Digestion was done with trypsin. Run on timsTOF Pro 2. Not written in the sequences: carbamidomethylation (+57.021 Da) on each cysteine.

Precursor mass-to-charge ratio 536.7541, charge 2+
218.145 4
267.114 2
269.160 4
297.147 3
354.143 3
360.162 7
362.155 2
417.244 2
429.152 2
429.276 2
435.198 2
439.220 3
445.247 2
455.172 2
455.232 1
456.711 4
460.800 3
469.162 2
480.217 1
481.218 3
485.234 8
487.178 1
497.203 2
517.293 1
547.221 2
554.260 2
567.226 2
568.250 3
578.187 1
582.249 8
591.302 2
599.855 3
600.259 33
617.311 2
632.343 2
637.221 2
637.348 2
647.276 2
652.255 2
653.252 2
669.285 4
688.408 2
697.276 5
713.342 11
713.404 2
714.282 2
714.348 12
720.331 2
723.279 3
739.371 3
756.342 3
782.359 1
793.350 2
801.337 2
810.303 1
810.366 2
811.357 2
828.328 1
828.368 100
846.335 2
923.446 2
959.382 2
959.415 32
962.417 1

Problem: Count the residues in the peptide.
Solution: Number of residues: 9.

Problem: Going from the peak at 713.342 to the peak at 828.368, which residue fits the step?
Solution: Taking the difference yields 115.026, in agreement with aspartate (D), residue mass 115.027.

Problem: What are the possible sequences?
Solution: LMDIDSEHL - 0.99

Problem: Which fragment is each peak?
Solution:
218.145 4 ?
267.114 2 ?
269.160 4 y2
297.147 3 ?
354.143 3 ?
360.162 7 b3
362.155 2 ?
417.244 2 ?
429.152 2 ?
429.276 2 ?
435.198 2 ?
439.220 3 ?
445.247 2 ?
455.172 2 ?
455.232 1 b4-H2O
456.711 4 ?
460.800 3 ?
469.162 2 ?
480.217 1 y8(2+)
481.218 3 ?
485.234 8 y4
487.178 1 ?
497.203 2 ?
517.293 1 ?
547.221 2 ?
554.260 2 ?
567.226 2 ?
568.250 3 ?
578.187 1 ?
582.249 8 y5-H2O
591.302 2 ?
599.855 3 ?
600.259 33 y5
617.311 2 ?
632.343 2 ?
637.221 2 ?
637.348 2 ?
647.276 2 ?
652.255 2 ?
653.252 2 ?
669.285 4 ?
688.408 2 ?
697.276 5 ?
713.342 11 y6
713.404 2 ?
714.282 2 ?
714.348 12 ?
720.331 2 ?
723.279 3 ?
739.371 3 ?
756.342 3 ?
782.359 1 ?
793.350 2 ?
801.337 2 ?
810.303 1 ?
810.366 2 y7-H2O
811.357 2 ?
828.328 1 ?
828.368 100 y7
846.335 2 ?
923.446 2 ?
959.382 2 ?
959.415 32 y8
962.417 1 ?

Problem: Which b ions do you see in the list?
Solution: b3.

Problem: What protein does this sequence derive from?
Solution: Proliferating cellular nuclear antigen 1 (PCNA, Q9M7Q7), residues 118 to 126; the same sequence is also encoded elsewhere (other genes: 1).

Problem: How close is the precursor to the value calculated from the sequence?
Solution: Calculation gives m/z 536.7526, hence an error of +2.8 ppm.

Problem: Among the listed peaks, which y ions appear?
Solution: y2, y4, y5, y6, y7 and y8.